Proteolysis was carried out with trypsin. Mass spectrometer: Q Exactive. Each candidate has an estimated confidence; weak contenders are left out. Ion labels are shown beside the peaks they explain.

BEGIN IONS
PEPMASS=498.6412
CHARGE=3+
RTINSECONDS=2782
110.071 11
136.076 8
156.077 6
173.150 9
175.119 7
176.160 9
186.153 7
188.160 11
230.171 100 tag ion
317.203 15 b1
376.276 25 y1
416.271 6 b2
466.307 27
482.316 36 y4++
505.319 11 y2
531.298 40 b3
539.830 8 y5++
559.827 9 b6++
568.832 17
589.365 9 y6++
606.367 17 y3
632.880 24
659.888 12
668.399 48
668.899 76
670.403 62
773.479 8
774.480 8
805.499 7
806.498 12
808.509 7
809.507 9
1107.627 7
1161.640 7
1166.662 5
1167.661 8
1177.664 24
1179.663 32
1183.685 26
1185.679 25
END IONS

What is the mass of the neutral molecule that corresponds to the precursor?
With 1.00728 as the proton mass, (m/z − 1.00728) × 3 = 1492.902 Da.

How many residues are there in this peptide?
Length: 7 residues.

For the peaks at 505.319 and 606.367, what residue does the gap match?
A gap of 101.048 fits threonine (T), residue mass 101.048.

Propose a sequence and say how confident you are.
(tmt)-SVDK(tmt)TEK(tmt) (confidence 0.99)

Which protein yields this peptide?
Elongation factor 1-alpha (TEF1, P02994), residues 438 to 444.

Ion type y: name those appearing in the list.
y1, y2, y3, y4, y5 and y6.

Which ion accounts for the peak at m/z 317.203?
At m/z 317.203: b1, corresponding to the first residue (S), charge 1+.

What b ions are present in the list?
b1, b2, b3 and b6.